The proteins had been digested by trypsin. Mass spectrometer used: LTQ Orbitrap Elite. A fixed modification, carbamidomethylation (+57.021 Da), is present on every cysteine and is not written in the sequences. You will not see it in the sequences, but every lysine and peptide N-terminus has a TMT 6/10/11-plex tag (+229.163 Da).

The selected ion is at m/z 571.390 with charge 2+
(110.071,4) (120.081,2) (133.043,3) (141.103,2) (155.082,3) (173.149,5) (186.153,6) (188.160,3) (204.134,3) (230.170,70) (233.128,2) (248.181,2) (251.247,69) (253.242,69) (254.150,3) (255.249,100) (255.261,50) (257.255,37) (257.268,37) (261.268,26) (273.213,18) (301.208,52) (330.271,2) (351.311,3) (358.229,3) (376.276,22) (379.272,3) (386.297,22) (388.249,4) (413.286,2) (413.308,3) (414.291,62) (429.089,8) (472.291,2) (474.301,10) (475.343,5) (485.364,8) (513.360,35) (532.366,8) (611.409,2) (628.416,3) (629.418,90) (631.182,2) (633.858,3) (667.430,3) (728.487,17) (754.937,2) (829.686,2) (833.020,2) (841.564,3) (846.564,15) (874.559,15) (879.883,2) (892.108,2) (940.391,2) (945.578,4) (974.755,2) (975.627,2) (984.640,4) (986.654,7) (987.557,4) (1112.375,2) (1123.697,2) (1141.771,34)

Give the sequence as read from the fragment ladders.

Since the precursor at m/z 571.390 has charge 2+, its neutral mass is 1140.765 Da.

y fragments, read from the C-terminus, starting with one water and one proton (19.018):
y1 376.276: +357.258 = K(+229.16)
y2 475.343: +99.067 = V
y3 532.366: +57.023 = G
y4 629.418: +97.052 = P
y5 728.487: +99.069 = V
y6 841.564: +113.077 = L/I
From the end of the y ladder to the whole peptide (MH+): 300.21 = A with the terminal +229.16

b ladder, starting at 1.007 for a proton, read from the N-terminus:
b1 301.208: +300.201 = A with the terminal +229.16
b2 414.291: +113.083 = L/I
b3 513.360: +99.069 = V
b5 667.430: +154.070 = a gap consistent with G + P
From the end of the b ladder to the whole peptide (MH+, less water): 456.33 = a gap consistent with K(+229.16) + V

AIVPGVK matches; calculated mass 1140.764 Da. Caveat: nothing in these steps tells L from I.

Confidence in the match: near certain
Explained peaks:
| m/z | ion |
|---|---|
| 230.170 | intact tag |
| 254.150 | internal VPG |
| 273.213 | a1+ |
| 301.208 | b1+ |
| 376.276 | y1+ |
| 386.297 | a2+ |
| 414.291 | b2+ |
| 475.343 | y2+ |
| 485.364 | a3+ |
| 513.360 | b3+ |
| 532.366 | y3+ |
| 611.409 | y4-H2O+ |
| 629.418 | y4+ |
| 667.430 | b5+ |
| 728.487 | y5+ |
| 841.564 | y6+ |
| 1141.771 | prec+ |